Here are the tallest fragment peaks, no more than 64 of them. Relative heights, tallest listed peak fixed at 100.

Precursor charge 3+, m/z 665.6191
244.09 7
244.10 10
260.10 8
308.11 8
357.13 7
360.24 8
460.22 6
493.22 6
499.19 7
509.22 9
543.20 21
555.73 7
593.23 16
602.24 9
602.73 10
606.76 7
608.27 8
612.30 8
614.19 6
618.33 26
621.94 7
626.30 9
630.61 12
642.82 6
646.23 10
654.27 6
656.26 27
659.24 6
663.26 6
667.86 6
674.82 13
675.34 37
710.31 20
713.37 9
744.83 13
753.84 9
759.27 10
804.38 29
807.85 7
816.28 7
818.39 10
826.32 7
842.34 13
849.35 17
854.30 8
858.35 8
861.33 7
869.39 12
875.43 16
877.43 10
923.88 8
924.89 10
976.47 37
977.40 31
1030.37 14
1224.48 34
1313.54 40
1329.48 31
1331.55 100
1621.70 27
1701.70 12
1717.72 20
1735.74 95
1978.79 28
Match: MQNDSAENETAEGEEK[Carbamidomethyl]R [low]; alternatively MQNDSAENETAEGE[Carbamidomethyl]EKR [very low]; alternatively MQNDSAENETAEGEE[Carbamidomethyl]KR [very low]
Measured neutral mass: 1993.835 Da
Assignments (best match): y2 (360.24); y4 (618.33); y5 (675.34); y6 (804.38); y7 (875.43); y8 (976.47); y12^2 (710.31); y13^2 (753.84); y14 (1621.70); y15 (1735.74); y16^3 (621.94); b2 (260.10); y11-NH3 (1331.55); y13-H2O^2 (744.83); y15-H2O (1717.72); y16-NH3^2 (923.88); b3-NH3 (357.13); b7-NH3 (759.27)

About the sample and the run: Biological source: Mus musculus. Recorded for this sample: material: bone marrow myeloma cells; treatment: immunoprecipitation with anti-YBX1 antibody; extract: YBX1 immunoprecipitate, in-gel trypsin digest. The digest was prepared with trypsin. Instrument and fragmentation method: Q Exactive HF, CID.